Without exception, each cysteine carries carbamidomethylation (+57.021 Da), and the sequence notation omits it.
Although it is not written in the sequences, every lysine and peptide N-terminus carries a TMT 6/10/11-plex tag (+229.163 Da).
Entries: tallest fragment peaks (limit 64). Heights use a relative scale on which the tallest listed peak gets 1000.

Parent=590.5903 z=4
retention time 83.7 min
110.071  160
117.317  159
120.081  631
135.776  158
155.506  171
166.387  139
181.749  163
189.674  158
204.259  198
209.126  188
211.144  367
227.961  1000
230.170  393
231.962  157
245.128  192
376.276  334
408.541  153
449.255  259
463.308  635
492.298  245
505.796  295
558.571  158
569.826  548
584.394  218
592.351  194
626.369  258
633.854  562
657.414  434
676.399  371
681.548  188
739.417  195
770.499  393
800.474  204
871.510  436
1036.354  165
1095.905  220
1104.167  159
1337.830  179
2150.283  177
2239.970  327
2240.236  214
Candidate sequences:
1. IRPDDALQQLQIFESK	very high
Formula: C100[13C]8H177N25[15N]2O31; Precursor mass error: +0.3 ppm; Backbone bonds with an ion: 8 of 15; Species: Drosophila melanogaster; Neutral mass: 2358.332 Da; Order not shown by the fragments: I1-A6, L10-I12
Ion assignments: Imm-F 120.081, cleaved tag 230.170, y1 376.276, b6^2 449.255, y2 463.308, b7^2 505.796, b8^2 569.826, y3 592.351, b9^2 633.854, y4 739.417

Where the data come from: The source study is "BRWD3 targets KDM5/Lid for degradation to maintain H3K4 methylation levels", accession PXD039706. In terms of species, the sample is from Drosophila melanogaster. Recorded for this sample: material: embryos; time: 18-24 h after egg laying; extract: anti-HA immunoprecipitation; mixed conditions: BRWD3-HA IP and Oregon-R control IP, 3 replicates each. The digest was prepared with trypsin. For these measurements the instrument was Orbitrap Fusion and fragmentation was done by HCD.